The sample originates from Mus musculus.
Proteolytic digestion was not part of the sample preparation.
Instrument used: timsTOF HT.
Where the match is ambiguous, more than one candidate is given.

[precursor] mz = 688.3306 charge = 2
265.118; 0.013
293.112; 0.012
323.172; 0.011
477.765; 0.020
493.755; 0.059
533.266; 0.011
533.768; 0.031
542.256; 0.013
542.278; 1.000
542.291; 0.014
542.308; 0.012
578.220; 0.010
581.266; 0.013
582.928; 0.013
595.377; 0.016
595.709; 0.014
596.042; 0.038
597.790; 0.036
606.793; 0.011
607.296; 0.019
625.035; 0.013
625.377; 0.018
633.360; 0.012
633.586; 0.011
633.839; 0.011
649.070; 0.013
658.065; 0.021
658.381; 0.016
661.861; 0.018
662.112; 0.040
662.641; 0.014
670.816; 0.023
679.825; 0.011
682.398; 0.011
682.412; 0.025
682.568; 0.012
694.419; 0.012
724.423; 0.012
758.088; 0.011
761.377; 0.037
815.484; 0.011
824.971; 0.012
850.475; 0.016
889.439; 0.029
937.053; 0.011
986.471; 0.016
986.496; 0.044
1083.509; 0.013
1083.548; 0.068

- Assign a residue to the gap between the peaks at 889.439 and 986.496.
  Observed 97.057, residue mass 97.053, matched to proline (P).

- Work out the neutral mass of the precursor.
  The calculation (m/z − 1.00728) × 2 returns 1374.647 Da.

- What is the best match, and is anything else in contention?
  {"YEPPQEEKRAE": 0.99}

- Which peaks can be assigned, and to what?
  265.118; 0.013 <a2>
293.112; 0.012 <b2>
323.172; 0.011 <int(PPQ)>
477.765; 0.020 <unassigned>
493.755; 0.059 <y8^2+>
533.266; 0.011 <y9-H2O^2+>
533.768; 0.031 <y9-NH3^2+>
542.256; 0.013 <unassigned>
542.278; 1.000 <y9^2+>
542.291; 0.014 <unassigned>
542.308; 0.012 <unassigned>
578.220; 0.010 <unassigned>
581.266; 0.013 <unassigned>
582.928; 0.013 <unassigned>
595.377; 0.016 <unassigned>
595.709; 0.014 <unassigned>
596.042; 0.038 <unassigned>
597.790; 0.036 <y10-H2O^2+>
606.793; 0.011 <y10^2+>
607.296; 0.019 <unassigned>
625.035; 0.013 <unassigned>
625.377; 0.018 <unassigned>
633.360; 0.012 <unassigned>
633.586; 0.011 <unassigned>
633.839; 0.011 <unassigned>
649.070; 0.013 <unassigned>
658.065; 0.021 <unassigned>
658.381; 0.016 <unassigned>
661.861; 0.018 <unassigned>
662.112; 0.040 <unassigned>
662.641; 0.014 <unassigned>
670.816; 0.023 <unassigned>
679.825; 0.011 <p-NH3^2+>
682.398; 0.011 <unassigned>
682.412; 0.025 <unassigned>
682.568; 0.012 <unassigned>
694.419; 0.012 <unassigned>
724.423; 0.012 <unassigned>
758.088; 0.011 <unassigned>
761.377; 0.037 <y6>
815.484; 0.011 <unassigned>
824.971; 0.012 <unassigned>
850.475; 0.016 <unassigned>
889.439; 0.029 <y7>
937.053; 0.011 <unassigned>
986.471; 0.016 <unassigned>
986.496; 0.044 <y8>
1083.509; 0.013 <unassigned>
1083.548; 0.068 <y9>

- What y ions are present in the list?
  y6, y7, y8, y9 and y10.

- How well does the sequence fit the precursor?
  The mass error is +3.7 ppm, as the calculated m/z is 688.3281.